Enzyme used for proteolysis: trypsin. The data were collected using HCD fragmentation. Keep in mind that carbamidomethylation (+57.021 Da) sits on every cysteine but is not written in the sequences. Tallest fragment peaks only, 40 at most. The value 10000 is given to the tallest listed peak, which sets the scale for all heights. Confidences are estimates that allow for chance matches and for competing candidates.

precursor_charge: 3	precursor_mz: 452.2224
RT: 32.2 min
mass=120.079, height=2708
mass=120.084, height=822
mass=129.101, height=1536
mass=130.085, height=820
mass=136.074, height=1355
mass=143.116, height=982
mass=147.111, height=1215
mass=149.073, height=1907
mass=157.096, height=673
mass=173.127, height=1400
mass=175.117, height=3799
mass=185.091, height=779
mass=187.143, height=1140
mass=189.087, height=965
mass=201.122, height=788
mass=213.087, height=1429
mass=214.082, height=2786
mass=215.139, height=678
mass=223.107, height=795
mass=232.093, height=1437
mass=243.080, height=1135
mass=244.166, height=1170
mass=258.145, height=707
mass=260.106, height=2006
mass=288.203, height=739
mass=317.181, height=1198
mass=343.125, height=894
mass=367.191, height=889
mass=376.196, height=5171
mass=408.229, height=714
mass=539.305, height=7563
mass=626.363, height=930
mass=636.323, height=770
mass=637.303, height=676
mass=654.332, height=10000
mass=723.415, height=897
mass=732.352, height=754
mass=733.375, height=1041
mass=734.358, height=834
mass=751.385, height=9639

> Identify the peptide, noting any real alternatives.
MQSSGIPN[+0.9840]GGHIR
Confidence: 99%

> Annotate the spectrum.
y1 at 175.117, int PN[+0.9840]-CO at 185.091, int PN[+0.9840] at 213.087, int SSG-H2O at 214.082, int SSG at 232.093, b2-NH3 at 243.080, int SGI at 258.145, b2 at 260.106, y2 at 288.203, y7^2 at 376.196, y5 at 539.305, y6-NH3 at 637.303, y6 at 654.332, y7-NH3 at 734.358, y7 at 751.385

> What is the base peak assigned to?
The ion y6 accounts for m/z 654.332: the last 6 residues (NGGHIR), charge 1+.

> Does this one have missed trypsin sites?
No site was missed.

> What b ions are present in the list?
b2.

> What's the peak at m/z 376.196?
The annotation at m/z 376.196 is y7^2, which stands for the last 7 residues (PNGGHIR), charge 2+.